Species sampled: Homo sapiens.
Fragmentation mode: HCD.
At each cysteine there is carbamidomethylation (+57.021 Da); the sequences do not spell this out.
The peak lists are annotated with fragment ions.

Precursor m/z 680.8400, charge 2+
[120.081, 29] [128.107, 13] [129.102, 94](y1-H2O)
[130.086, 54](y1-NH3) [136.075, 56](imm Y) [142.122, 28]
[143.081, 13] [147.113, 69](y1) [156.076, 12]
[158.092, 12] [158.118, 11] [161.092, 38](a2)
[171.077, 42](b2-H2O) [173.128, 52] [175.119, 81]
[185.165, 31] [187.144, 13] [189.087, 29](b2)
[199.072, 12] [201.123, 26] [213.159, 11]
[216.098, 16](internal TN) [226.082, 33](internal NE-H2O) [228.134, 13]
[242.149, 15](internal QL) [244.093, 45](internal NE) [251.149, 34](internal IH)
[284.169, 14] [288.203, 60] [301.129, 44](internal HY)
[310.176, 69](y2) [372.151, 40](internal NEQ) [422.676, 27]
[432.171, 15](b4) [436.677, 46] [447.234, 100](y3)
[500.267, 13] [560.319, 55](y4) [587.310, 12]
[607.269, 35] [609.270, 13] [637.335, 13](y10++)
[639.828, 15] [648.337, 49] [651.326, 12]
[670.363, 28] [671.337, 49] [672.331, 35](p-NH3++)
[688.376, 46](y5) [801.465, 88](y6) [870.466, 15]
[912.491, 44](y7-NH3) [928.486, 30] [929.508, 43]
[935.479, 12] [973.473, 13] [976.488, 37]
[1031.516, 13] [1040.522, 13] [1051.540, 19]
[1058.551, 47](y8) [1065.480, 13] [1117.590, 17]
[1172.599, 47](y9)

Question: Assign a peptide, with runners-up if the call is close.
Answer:
- STNEQLQIHYK: 90%

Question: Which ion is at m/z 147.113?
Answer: The annotation at m/z 147.113 is y1, which stands for the last residue (K), charge 1+.

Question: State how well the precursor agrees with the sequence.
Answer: Compared with the calculated m/z (680.8464), the error amounts to -9.4 ppm.

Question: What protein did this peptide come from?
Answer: COP9 signalosome complex subunit 4 (COPS4, Q9BT78), residues 178 to 188.